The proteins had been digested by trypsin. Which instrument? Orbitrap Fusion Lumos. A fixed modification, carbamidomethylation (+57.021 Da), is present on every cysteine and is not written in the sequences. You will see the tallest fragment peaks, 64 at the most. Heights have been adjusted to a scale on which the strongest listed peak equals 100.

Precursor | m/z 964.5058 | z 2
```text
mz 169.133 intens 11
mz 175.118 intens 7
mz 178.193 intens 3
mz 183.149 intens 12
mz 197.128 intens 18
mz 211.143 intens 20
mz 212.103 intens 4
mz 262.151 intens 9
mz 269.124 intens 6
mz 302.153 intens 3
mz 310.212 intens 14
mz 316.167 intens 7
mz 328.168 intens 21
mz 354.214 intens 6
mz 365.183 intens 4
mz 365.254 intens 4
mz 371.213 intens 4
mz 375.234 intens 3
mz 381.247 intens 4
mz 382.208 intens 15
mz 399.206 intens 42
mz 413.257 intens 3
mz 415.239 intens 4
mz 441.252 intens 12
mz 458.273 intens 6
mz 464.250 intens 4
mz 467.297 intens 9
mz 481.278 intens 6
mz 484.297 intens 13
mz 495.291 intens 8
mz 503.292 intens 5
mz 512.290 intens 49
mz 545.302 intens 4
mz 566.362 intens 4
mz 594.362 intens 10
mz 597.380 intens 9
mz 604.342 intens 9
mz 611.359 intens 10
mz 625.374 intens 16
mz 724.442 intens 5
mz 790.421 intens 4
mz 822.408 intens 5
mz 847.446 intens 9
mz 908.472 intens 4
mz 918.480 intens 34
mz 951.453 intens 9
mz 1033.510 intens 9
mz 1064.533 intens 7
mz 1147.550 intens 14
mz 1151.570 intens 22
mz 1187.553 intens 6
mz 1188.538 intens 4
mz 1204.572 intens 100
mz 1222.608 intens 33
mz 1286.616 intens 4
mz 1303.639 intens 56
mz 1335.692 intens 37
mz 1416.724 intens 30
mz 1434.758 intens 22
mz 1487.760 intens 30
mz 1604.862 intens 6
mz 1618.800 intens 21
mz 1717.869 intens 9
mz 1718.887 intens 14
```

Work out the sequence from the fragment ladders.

Precursor (2+) at m/z 964.5058: neutral mass 1926.997 Da.

y-ion ladder, read starting at the C-terminus, from H2O plus a proton (19.018):
y1 175.118: +156.100 = R
y2 262.151: +87.033 = S
y3 375.234: +113.083 = L/I
y4 503.292: +128.058 = Q
y5 604.342: +101.050 = T
y6 790.421: +186.079 = W
y7 847.446: +57.025 = G
y8 918.480: +71.034 = A
y9 1033.510: +115.030 = D
y10 1147.550: +114.040 = N
y11 1204.572: +57.022 = G
y12 1303.639: +99.067 = V
y13 1416.724: +113.085 = L/I
y14 1487.760: +71.036 = A
y15 1618.800: +131.040 = M
y16 1717.869: +99.069 = V
From the final y ion to the whole peptide (MH+): 210.14 = tentatively L/I + P, order unknown

b ions: N-terminus first, starting mass one proton (1.007):
b2 211.143: +210.136 = tentatively L/I + P, order unknown
b3 310.212: +99.069 = V
b4 441.252: +131.040 = M
b5 512.290: +71.038 = A
b6 625.374: +113.084 = L/I
b7 724.442: +99.068 = V

Reading, N- to C-terminus: <gap 210.136>VMALVGNDAGWTQLSR (unresolved stretches are given as masses). Read L as L or I.

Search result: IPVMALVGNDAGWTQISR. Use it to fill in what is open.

210.136: IP, 210.137 by calculation
Calculated mass 1926.999 Da; observed 1926.997 Da.

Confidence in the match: near certain
What each peak is:
PV-CO internal: 169.133
y1+: 175.118
a2+: 183.149
PV internal: 197.128
b2+: 211.143
y2+: 262.151
VMA internal: 302.153
b3+: 310.212
MAL internal: 316.167
PVM internal: 328.168
y3+: 375.234
PVMA internal: 399.206
a4+: 413.257
VMAL internal: 415.239
b4+: 441.252
a5+: 484.297
y4+: 503.292
b5+: 512.290
a6+: 597.380
y5+: 604.342
PVMALV internal: 611.359
b6+: 625.374
b7+: 724.442
y6+: 790.421
y7+: 847.446
y8+: 918.480
y9+: 1033.510
y10+: 1147.550
y11-NH3+: 1187.553
y11+: 1204.572
y12-NH3+: 1286.616
y12+: 1303.639
y13+: 1416.724
y14+: 1487.760
y15+: 1618.800
y16+: 1717.869
Probably co-isolated: LPNGLVIASLENYSPVSR (2+), giving b4+ 382.208, y4+ 458.273, b5+ 495.291, y5+ 545.302, b6+ 594.362, y7+ 822.408, y8+ 951.453, y9+ 1064.533, y10+ 1151.570, y11+ 1222.608, y12+ 1335.692, y13+ 1434.758, y15+ 1604.862